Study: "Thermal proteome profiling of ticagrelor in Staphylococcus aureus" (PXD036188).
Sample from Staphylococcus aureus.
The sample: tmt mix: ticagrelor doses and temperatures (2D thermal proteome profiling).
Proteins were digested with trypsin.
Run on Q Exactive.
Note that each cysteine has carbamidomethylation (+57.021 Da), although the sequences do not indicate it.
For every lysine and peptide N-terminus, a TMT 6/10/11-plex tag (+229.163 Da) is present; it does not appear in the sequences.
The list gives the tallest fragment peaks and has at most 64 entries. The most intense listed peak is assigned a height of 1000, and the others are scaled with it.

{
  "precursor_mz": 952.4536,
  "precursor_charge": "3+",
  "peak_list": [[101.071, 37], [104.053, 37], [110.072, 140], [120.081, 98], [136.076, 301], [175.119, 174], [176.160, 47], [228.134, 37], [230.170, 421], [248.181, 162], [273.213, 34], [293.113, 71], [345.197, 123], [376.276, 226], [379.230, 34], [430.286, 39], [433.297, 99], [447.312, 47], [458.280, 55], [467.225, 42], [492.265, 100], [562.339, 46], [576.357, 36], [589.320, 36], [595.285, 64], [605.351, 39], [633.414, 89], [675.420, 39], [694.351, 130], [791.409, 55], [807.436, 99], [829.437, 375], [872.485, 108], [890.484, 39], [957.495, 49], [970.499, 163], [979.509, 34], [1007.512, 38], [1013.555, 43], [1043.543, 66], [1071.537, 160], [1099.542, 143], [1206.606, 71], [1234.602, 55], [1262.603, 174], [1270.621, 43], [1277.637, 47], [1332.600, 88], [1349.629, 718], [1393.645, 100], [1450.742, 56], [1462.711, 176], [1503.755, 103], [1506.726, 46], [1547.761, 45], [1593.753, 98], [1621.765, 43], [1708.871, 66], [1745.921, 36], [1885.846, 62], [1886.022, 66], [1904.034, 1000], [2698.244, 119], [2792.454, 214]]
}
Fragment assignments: {"175.119": "y1 +R", "467.225": "y3 +YE", "595.285": "y4 +Q", "694.351": "y5 +V", "807.436": "y6 +I", "970.499": "y7 +Y", "1099.542": "y8 +E", "1262.603": "y9 +Y", "1393.645": "y10 +M", "1506.726": "y11 +L", "1621.765": "y12 +D", "829.437": "b5", "957.495": "b6 +Q", "1071.537": "b7 +N", "1234.602": "b8 +Y", "1349.629": "b9 +D", "1462.711": "b10 +L", "1593.753": "b11 +M", "1885.846": "b13 +YE", "1332.600": "b9-NH3", "1043.543": "a7", "1206.606": "a8", "228.134": "int(VQ)", "293.113": "int(YE)", "101.071": "immonium Q", "104.053": "immonium M", "136.076": "immonium Y", "230.170": "cleaved tag"}
Possible identities:
1. RAEQDQNYDLMYEYIVQYER	confident, 99%
Formula: C123[13C]4H188N31[15N]O41S
Theoretical neutral mass: 2854.3435 Da
Explained intensity: 53%
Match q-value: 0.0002
Neutral mass: 2854.339 Da
Residues whose order the peaks leave open: R1-D5, Y18-E19